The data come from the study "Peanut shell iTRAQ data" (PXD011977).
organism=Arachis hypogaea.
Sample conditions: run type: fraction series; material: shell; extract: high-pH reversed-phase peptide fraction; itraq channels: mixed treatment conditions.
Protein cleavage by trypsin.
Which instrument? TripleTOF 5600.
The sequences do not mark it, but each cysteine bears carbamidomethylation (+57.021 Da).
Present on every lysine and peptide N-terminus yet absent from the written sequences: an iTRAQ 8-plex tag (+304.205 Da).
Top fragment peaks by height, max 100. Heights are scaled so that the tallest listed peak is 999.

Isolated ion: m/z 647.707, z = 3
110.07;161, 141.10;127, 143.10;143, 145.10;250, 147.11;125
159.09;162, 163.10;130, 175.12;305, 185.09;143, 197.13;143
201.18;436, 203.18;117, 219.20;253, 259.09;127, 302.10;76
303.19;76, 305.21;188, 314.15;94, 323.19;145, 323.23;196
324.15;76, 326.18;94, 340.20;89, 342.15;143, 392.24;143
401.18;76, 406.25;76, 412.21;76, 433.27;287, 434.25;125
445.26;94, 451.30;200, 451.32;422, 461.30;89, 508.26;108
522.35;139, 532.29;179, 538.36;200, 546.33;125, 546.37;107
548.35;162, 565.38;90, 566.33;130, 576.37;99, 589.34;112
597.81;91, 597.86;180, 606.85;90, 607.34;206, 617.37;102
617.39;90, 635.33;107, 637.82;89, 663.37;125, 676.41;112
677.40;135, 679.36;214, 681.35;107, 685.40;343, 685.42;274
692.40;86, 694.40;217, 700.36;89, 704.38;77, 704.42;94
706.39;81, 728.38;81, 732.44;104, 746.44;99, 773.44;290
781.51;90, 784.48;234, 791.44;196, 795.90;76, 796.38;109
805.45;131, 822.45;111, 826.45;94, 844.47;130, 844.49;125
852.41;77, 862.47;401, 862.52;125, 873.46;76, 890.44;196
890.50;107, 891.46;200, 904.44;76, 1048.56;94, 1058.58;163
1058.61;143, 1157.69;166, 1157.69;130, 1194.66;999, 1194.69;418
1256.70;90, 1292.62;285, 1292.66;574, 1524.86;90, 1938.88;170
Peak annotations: 451.32 is y1 +K; 538.36 is y2 +S; 685.42 is y3 +F; 784.48 is y4 +V; 433.27 is b1 +Q; 617.39 is b3 +IA; 704.42 is b4 +S; 791.44 is b5 +S; 1058.61 is b8 +APV; 1157.69 is b9 +V; 746.44 is y12-NH3++; 773.44 is b5-H2O; 844.49 is b6-H2O; 305.21 is intact tag
Rank 1: QIASSAPVVVFSK
Estimated probability: 0.99
Modified residues: only the fixed ones | Formula: C75[13C]14H149N21[15N]2O24 | Monoisotopic mass: 1940.1556 Da | Bond coverage: 9 of 12 | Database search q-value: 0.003 | Measured neutral mass: 1940.099 Da | Stretches of unproven order: I2-A3, A6-V8